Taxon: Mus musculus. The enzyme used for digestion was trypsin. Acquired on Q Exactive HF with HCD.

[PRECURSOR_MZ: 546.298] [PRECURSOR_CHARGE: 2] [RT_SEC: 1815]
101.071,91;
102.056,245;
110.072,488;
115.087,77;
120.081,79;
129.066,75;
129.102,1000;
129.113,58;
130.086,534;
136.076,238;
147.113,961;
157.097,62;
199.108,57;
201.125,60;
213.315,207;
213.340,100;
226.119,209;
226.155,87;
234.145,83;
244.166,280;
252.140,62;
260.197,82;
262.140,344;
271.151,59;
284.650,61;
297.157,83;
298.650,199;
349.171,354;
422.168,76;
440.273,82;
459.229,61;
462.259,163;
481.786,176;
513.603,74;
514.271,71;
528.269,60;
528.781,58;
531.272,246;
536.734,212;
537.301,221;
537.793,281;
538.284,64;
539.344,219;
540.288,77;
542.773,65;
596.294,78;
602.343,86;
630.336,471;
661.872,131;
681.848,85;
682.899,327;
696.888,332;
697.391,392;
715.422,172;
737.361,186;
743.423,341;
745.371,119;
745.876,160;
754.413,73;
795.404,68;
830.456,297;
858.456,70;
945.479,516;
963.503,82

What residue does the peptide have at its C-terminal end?
K (lysine).

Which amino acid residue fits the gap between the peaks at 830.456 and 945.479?
Gap: 115.023 | Match: aspartate (D) | Residue mass: 115.027

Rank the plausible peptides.
RNPYVLSDK (secure)

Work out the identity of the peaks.
y(1)-H2O = 129.102, a(1) = 129.113, y(1)-NH3 = 130.086, immonium Y = 136.076, y(1) = 147.113, int. LS = 201.125, y(2) = 262.140, b(2) = 271.151, y(3) = 349.171, y(4) = 462.259, b(4) = 531.272, precursor-H2O²⁺ = 537.301, a(5) = 602.343, b(5) = 630.336, a(6) = 715.422, b(6) = 743.423, b(7) = 830.456, b(8) = 945.479

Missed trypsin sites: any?
n = 1; after R1.